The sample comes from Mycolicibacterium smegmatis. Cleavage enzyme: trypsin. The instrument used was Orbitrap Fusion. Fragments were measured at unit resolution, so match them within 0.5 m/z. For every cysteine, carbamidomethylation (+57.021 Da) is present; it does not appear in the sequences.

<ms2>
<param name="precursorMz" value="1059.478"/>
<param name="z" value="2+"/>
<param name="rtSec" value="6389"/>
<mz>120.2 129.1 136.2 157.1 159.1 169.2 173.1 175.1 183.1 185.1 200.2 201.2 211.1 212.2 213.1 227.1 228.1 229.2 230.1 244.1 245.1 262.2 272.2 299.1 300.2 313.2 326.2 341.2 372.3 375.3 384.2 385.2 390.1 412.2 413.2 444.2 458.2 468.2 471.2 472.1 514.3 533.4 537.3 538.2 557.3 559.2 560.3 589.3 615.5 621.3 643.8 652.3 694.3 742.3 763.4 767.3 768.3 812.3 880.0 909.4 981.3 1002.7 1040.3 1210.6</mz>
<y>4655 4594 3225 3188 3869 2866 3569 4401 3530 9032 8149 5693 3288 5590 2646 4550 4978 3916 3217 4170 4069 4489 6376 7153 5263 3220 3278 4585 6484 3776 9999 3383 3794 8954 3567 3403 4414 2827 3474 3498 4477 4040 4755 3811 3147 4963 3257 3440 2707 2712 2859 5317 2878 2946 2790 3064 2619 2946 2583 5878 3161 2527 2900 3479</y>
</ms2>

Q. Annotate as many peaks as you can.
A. 120.2 [immonium F], 129.1 [y1-H2O], 157.1 [a2], 185.1 [b2], 262.2 [y2], 299.1 [b3], 390.1 [y3], 412.2 [b4], 537.3 [y4], 559.2 [b5], 652.3 [y5], 767.3 [y6], 909.4 [y8], 1210.6 [y11]

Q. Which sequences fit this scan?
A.
  SPNIFFSDVMAAADDFQDK, 0.99